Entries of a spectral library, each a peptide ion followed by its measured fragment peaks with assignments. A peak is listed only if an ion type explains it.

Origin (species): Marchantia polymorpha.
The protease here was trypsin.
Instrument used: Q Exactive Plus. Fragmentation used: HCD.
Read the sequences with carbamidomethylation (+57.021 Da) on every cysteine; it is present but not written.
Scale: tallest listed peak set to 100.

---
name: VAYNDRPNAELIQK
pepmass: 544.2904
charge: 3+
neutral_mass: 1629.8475
productMz: [101.071,102.055,129.102,130.086,136.075,143.118,147.112,171.112,242.149,257.160,258.144,275.171,388.255,501.334,534.808,549.239,592.321,640.829,649.345,722.361,730.875,757.879,766.394,912.503]
rel_int: [13,3,22,10,50,68,22,45,3,18,28,18,10,9,8,3,9,3,35,11,100,5,67,3]
label: ["imm. Q","imm. E","y1-H2O","y1-NH3","imm. Y","a2","y1","b2","internal IQ","y2-H2O","y2-NH3","y2","y3","y4","y9++","internal YNDR","y10++","y11-NH3++","y11++","y12-NH3++","y12++","y13-NH3++","y13++","y8"]
Chance of being right: 99%

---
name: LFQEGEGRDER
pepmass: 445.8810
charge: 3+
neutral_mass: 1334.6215
productMz: [101.071,102.055,112.087,120.081,158.092,175.119,187.071,233.164,261.159,276.133,304.161,316.658,409.690,465.206,474.211,529.235,529.730,538.240,611.774,615.278,801.339]
rel_int: [11,6,4,93,4,30,8,59,8,7,100,16,28,5,28,21,40,98,71,5,3]
label: ["imm. Q","imm. E","imm. R-NH3","imm. F","y1-NH3","y1","internal EG","a2","b2","internal FQ","y2","y5++","y7++","y8-H2O++","y8++","y9-H2O++","y9-NH3++","y9++","y10++","y5-NH3","y7-NH3"]
Chance of being right: 99%

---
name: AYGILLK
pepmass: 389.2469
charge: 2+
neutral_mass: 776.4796
productMz: [129.102,130.086,136.075,143.118,147.112,171.112,199.180,207.112,221.092,227.175,235.107,242.184,260.196,284.196,292.128,334.175,353.726,373.280,397.277,405.212,447.257,486.362,543.385,706.447]
rel_int: [11,6,100,5,16,9,4,81,1,3,8,3,21,37,3,6,2,12,5,1,3,3,61,14]
label: ["y1-H2O","y1-NH3","imm. Y","internal GI-CO","y1","internal GI","internal IL-CO","a2","internal YG","internal IL","b2","y2-H2O","y2","internal GIL","b3","internal YGI","y6++","y3","internal GILL","b4","internal YGIL","y4","y5","y6"]
Chance of being right: 99%

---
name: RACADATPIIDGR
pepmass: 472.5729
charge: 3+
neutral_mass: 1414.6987
productMz: [158.092,175.119,183.149,211.143,232.140,287.623,314.134,335.697,347.167,364.660,373.663,388.174,413.186,459.214,460.251,573.329,574.239,645.274,670.387,718.329,728.313,746.323]
rel_int: [10,84,43,22,81,8,14,53,20,9,10,8,9,10,72,84,75,61,100,21,18,35]
label: ["y1-NH3","y1","internal PI-CO","internal PI","y2","b5++","b6-H2O++","y6++","y3","b7-H2O++","b7++","b3","b8-H2O++","b4","y4","y5","b5","b6","y6","a7","b7-H2O","b7"]
Chance of being right: 99%